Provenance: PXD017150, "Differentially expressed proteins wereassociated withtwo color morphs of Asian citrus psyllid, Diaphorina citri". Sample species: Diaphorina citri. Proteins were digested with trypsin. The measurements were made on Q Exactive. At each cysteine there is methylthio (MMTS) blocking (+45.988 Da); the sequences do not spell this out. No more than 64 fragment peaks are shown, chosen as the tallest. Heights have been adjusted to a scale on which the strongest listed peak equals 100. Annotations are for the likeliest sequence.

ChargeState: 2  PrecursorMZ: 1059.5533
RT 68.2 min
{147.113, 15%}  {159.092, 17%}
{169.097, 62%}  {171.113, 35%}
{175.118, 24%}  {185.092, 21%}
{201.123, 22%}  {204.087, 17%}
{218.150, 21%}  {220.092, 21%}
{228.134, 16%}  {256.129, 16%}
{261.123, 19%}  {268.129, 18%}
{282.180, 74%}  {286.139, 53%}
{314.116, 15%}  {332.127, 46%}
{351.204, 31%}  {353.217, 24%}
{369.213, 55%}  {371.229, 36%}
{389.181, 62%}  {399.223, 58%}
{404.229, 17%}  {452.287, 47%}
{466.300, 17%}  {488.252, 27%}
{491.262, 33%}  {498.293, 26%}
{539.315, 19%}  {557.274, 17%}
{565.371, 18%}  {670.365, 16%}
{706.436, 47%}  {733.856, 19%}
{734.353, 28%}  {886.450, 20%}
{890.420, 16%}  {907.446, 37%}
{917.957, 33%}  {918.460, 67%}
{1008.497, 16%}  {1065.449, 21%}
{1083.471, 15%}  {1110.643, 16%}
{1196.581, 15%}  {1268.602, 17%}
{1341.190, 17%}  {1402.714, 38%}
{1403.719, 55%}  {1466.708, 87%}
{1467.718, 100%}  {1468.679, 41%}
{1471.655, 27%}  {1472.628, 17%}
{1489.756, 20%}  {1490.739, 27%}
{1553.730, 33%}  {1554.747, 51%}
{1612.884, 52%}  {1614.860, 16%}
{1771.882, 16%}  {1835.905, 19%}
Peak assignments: y1 +K 147.11; y2 +A 218.15; y3 +W 404.23; y4 +S 491.26; y11 1268.60; y13 +PT 1466.71; y13++ 733.86; y14 +S 1553.73; y17++ +PAL 917.96; b2 +VA 171.11; b5 +LPA 452.29; b6 +L 565.37; y2-NH3 201.12; internal-SPT-H2O 268.13; internal-ALP 282.18; internal-SPT 286.14; internal-ALPA 353.22; internal-PALS 369.21; internal-GTIV 371.23; internal-LSPT 399.22; imm. W 159.09; y13++ isotope 734.35; y17++ isotope 918.46; y13 isotope 1467.72; y14 isotope 1554.75
Proposed peptide: VALPALSPTMEM(ox)GTIVSWAK
Conf.: 70%
Close rivals: VALPALSPTM(ox)EMGTIVSWAK, 25%
Source protein: Dihydrolipoamide acetyltransferase component of pyruvate dehydrogenase complex (LOC103512808, A0A3Q0J0I9)
Location: 74-93
Protein's organism: Diaphorina citri